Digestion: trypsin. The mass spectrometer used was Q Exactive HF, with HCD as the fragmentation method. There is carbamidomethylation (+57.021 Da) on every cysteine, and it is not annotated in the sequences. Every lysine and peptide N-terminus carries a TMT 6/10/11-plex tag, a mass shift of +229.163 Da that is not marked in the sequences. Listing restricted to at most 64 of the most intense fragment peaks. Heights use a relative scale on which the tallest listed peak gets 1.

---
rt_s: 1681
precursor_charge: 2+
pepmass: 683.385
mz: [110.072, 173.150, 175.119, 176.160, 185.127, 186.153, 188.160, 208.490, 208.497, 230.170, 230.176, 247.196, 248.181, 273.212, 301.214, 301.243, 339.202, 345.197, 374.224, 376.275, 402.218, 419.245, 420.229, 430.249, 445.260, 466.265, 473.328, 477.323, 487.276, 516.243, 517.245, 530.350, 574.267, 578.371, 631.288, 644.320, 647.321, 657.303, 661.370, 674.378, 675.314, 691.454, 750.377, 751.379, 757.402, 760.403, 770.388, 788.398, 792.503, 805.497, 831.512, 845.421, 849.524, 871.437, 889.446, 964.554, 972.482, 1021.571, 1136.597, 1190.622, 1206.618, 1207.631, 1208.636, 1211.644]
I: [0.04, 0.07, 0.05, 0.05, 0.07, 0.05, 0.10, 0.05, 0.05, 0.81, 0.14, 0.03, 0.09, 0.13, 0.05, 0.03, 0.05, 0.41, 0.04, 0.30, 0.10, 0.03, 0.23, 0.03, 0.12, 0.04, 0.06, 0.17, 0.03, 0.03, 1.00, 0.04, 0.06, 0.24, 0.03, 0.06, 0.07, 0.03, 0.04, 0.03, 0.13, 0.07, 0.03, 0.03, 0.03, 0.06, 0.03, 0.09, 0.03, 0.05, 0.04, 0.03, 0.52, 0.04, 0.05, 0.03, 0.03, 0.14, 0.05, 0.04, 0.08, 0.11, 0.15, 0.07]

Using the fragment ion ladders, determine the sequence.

The precursor's neutral mass is 1364.755 Da, given m/z 683.385 and charge 2+.

From the C-terminus, the y series, with water plus one proton (19.018) as its origin:
y1 376.275: +357.257 = K(+229.16)
y2 477.323: +101.048 = T
y3 578.371: +101.048 = T
y4 691.454: +113.083 = L/I
y5 792.503: +101.049 = T
y6 849.524: +57.021 = G
y7 964.554: +115.030 = D
y8 1021.571: +57.017 = G
Between the last y ion and the whole peptide (MH+): 344.19 = D with the terminal +229.16

b ladder (N-terminus first), start = proton (1.007):
b1 345.197: +344.190 = D with the terminal +229.16
b2 402.218: +57.021 = G
b3 517.245: +115.027 = D
b4 574.267: +57.022 = G
b5 675.314: +101.047 = T
b6 788.398: +113.084 = L/I
b7 889.446: +101.048 = T
From: last b ion; to: whole peptide (MH+ - H2O); difference: 458.31 = a mass that would fit K(+229.16) + T

The match is DGDGTITTK (calculated mass 1364.755 Da). The masses do not tell L from I, so that choice is not read from the ladders.

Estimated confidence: firm, 99%
Peak identities: 230.170: tag ion | 345.197: b(1) | 374.224: a(2) | 376.275: y(1) | 402.218: b(2) | 477.323: y(2) | 517.245: b(3) | 574.267: b(4) | 578.371: y(3) | 647.321: a(5) | 657.303: b(5)-18 | 674.378: precursor-18(2+) | 675.314: b(5) | 691.454: y(4) | 760.403: a(6) | 770.388: b(6)-18 | 788.398: b(6) | 792.503: y(5) | 831.512: y(6)-18 | 849.524: y(6) | 871.437: b(7)-18 | 889.446: b(7) | 964.554: y(7) | 972.482: b(8)-18 | 1021.571: y(8)